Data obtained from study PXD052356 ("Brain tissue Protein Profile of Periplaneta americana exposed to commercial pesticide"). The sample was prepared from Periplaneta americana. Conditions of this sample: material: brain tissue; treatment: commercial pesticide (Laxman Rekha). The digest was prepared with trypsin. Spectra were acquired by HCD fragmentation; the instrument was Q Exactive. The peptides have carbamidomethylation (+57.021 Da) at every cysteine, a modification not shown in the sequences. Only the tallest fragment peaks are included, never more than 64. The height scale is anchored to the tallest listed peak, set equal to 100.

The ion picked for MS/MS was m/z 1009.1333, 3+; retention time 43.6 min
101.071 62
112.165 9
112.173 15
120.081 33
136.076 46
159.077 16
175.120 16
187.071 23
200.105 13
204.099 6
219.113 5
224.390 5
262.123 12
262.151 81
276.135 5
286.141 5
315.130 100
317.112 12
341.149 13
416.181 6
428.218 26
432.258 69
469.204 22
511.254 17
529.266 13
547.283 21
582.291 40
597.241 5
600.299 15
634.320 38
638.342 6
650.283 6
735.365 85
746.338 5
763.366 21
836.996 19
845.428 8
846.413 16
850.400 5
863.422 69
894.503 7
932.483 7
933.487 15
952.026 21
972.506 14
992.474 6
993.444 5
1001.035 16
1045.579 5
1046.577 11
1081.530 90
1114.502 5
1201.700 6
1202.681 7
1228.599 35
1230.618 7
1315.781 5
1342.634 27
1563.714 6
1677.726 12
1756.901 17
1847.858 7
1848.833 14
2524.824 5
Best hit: DAQITAYSNDVGLDGYNFAFQTSDGISR
Confidence in the match: high
Not ruled out: -
Elemental formula: C131H193N35O48
Monoisotopic mass: 3024.3737 Da
Share of listed intensity explained: 77%
Taxon: Periplaneta americana
What each peak is: 175.12 y1, 262.15 y2, 432.26 y4, 547.28 y5, 634.32 y6, 735.37 y7, 863.42 y8, 1081.53 y10, 1228.60 y11, 1342.63 y12, 1677.73 y15, 1847.86 y17, 187.07 b2, 315.13 b3, 428.22 b4, 529.27 b5, 600.30 b6, 763.37 b7, 850.40 b8, 845.43 y8-H2O, 992.47 y9-H2O, 511.25 b5-H2O, 582.29 b6-H2O, 746.34 b7-NH3, 159.08 a2, 200.11 int(AQ), 219.11 int(FA), 276.14 int(FQ), 286.14 int(GLD), 317.11 int(SND), 416.18 int(SNDV), 101.07 immonium Q, 120.08 immonium F, 136.08 immonium Y